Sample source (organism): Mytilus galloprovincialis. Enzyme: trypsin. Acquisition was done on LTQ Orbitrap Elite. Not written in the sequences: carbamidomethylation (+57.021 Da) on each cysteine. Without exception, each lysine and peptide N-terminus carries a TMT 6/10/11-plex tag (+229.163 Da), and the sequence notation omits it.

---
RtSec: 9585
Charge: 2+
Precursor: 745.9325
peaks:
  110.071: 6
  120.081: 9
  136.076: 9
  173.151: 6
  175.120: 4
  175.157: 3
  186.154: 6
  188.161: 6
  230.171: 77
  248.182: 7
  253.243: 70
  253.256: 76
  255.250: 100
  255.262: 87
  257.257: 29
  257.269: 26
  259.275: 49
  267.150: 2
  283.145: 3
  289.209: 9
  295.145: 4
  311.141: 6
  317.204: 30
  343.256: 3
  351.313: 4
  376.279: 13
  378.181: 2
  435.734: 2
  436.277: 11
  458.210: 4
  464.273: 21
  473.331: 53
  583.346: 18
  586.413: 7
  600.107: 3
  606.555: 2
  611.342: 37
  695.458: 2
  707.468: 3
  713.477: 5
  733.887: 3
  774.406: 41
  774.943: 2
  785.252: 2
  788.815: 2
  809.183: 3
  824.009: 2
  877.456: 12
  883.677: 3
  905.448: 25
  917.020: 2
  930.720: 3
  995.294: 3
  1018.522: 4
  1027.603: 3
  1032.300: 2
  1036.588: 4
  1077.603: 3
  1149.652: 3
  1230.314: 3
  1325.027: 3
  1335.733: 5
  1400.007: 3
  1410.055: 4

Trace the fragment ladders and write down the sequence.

The precursor, m/z 745.9325 with charge state 2+, has neutral mass 1489.850 Da.

y series | from C-terminus | start H2O + H+ (19.018):
y1 376.279: +357.261 = K(+229.16)
y2 473.331: +97.052 = P
y3 586.413: +113.082 = L/I
Subtract the last y ion from the whole peptide (MH+): 904.44 = a gap of unknown composition

b ladder, starting at 1.007 for a proton, read from the N-terminus:
b1 317.204: +316.197 = S with the terminal +229.16
b2 464.273: +147.069 = F
b3 611.342: +147.069 = F
b4 774.406: +163.064 = Y
b5 905.448: +131.042 = M
b6 1018.522: +113.074 = L/I
Beyond the last b ion, up to the whole peptide (MH+, less water): 454.33 = possibly K(+229.16) + P

The peptide comes out as SFFYMLPK, calculated mass 1489.841 Da. Caveat: nothing in these steps tells L from I.

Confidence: 99%
Assignments:
120.081 immonium F
136.076 immonium Y
230.171 tag ion
289.209 a1
317.204 b1
376.279 y1
436.277 a2
458.210 FFY internal
464.273 b2
473.331 y2
583.346 a3
586.413 y3
611.342 b3
774.406 b4
877.456 a5
905.448 b5
1018.522 b6